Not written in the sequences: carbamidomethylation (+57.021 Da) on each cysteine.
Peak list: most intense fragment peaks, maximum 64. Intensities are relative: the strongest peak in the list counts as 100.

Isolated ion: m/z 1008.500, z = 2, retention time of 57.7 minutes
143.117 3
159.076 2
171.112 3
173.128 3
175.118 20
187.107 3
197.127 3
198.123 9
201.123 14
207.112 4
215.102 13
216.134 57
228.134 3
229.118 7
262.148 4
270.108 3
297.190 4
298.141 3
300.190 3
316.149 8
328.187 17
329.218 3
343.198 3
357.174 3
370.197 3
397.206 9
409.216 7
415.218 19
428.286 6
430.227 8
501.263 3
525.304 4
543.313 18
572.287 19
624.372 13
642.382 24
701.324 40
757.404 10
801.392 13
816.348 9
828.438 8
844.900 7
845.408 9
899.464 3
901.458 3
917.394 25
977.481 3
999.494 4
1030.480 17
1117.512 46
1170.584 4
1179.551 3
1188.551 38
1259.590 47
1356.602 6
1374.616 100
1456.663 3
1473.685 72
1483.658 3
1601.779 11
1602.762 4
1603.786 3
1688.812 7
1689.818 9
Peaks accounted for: {"175.12": "y1 +R", "262.15": "y2 +S", "409.22": "y3 +F", "572.29": "y4 +Y", "701.32": "y5 +E", "816.35": "y6 +D", "917.39": "y7 +T", "1030.48": "y8 +I", "1117.51": "y9 +S", "1188.55": "y10 +A", "1259.59": "y11 +A", "1374.62": "y12 +D", "1473.69": "y13 +V", "1601.78": "y14 +K", "801.39": "y14^2+", "1688.81": "y15 +S", "844.90": "y15^2+", "901.46": "y16^2+ +I", "215.10": "b2 +VD", "328.19": "b3 +I", "415.22": "b4 +S", "543.31": "b5 +K", "642.38": "b6 +V", "757.40": "b7 +D", "828.44": "b8 +A", "1356.60": "y12-H2O", "1456.66": "y13-NH3", "397.21": "b4-H2O", "525.30": "b5-H2O", "624.37": "b6-H2O", "187.11": "a2", "300.19": "a3", "999.49": "parent-H2O^2+", "159.08": "AS internal", "173.13": "IS-CO internal", "198.12": "SK-H2O internal", "201.12": "IS internal", "216.13": "SK internal", "229.12": "DI internal", "298.14": "DIS-H2O internal", "316.15": "DIS internal", "329.22": "ISK internal", "343.20": "KVD internal", "357.17": "VDAA internal", "428.29": "ISKV internal", "430.23": "SKVD internal", "845.41": "y15^2+ 13C", "1689.82": "y15 13C"}
Peptide candidates:
1. VDISKVDAASITDEYFSR	almost certain
Elemental formula: C88H138N22O32
Calculated monoisotopic mass: 2014.9848 Da
Explained intensity: 94%
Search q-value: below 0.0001
From protein: 60S ribosomal protein L6 (PTTT1_LOCUS46281, A0A8J9TCI9)
Position in protein: 107-124
Species: Phaeodactylum tricornutum
Precursor neutral mass: 2014.985 Da
Order not shown by the fragments: V1-D2

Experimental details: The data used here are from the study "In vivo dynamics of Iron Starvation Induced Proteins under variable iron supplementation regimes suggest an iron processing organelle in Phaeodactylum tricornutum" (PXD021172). Taxonomy: Phaeodactylum tricornutum. Sample details: material: cells. Protease: trypsin. Recorded on Q Exactive Plus.